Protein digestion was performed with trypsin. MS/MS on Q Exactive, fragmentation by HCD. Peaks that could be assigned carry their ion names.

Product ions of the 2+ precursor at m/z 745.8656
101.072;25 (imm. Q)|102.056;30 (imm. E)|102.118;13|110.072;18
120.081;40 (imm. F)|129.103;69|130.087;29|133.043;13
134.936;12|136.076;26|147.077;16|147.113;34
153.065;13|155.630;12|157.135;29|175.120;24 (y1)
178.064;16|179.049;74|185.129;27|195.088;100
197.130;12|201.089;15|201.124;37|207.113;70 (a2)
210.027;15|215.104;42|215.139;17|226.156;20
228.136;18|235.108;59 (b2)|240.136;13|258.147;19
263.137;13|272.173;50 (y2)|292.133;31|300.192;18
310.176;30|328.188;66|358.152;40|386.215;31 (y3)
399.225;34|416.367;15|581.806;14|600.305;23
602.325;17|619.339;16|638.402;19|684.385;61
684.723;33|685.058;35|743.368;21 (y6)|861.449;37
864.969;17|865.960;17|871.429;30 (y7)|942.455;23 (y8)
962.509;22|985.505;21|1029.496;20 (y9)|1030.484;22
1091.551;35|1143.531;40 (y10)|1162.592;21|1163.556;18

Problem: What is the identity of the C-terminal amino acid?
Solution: Arginine (R)

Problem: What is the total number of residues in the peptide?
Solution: Number of residues: 13.

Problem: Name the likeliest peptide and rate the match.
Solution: SFINSAQDEINPR (99%)